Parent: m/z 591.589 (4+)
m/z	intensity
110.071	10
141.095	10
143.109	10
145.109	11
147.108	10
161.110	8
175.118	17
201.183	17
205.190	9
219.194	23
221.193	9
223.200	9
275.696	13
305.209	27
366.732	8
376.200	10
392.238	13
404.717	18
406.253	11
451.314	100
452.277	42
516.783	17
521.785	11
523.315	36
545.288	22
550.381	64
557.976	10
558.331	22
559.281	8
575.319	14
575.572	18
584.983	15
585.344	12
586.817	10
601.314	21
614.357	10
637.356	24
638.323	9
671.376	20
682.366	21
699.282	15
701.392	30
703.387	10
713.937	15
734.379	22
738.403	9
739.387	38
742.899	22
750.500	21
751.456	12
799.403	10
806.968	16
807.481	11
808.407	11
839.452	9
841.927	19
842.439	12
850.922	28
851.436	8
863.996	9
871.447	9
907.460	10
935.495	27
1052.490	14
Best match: [iTRAQ8plex]-FANNGEDK[iTRAQ8plex]ESLVK[iTRAQ8plex], firm
Matched intensity: 42%
Backbone bonds with an ion: 11 of 12
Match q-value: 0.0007
Measured neutral mass: 2362.327 Da
Order not shown by the fragments: G5-E6
What each peak is:
110.071	10	?
141.095	10	?
143.109	10	?
145.109	11	?
147.108	10	?
161.110	8	?
175.118	17	?
201.183	17	?
205.190	9	?
219.194	23	?
221.193	9	?
223.200	9	?
275.696	13	y2²⁺
305.209	27	cleaved tag
366.732	8	?
376.200	10	?
392.238	13	?
404.717	18	?
406.253	11	?
451.314	100	y1
452.277	42	b1
516.783	17	?
521.785	11	?
523.315	36	b2
545.288	22	?
550.381	64	y2
557.976	10	?
558.331	22	?
559.281	8	?
575.319	14	?
575.572	18	?
584.983	15	?
585.344	12	?
586.817	10	?
601.314	21	?
614.357	10	?
637.356	24	b3
638.323	9	?
671.376	20	?
682.366	21	?
699.282	15	?
701.392	30	?
703.387	10	?
713.937	15	y7²⁺
734.379	22	b4-NH3
738.403	9	?
739.387	38	?
742.899	22	b8²⁺
750.500	21	y4
751.456	12	?
799.403	10	?
806.968	16	y9²⁺
807.481	11	?
808.407	11	?
839.452	9	?
841.927	19	b10-H2O²⁺
842.439	12	?
850.922	28	b10²⁺
851.436	8	?
863.996	9	y10²⁺
871.447	9	?
907.460	10	?
935.495	27	?
1052.490	14	b7

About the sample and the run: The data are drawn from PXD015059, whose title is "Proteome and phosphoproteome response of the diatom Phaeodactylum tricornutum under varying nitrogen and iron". Organism(s): Phaeodactylum tricornutum. The sample: material: cells. Protein digestion was performed with trypsin. Spectra were acquired on LTQ Orbitrap Velos.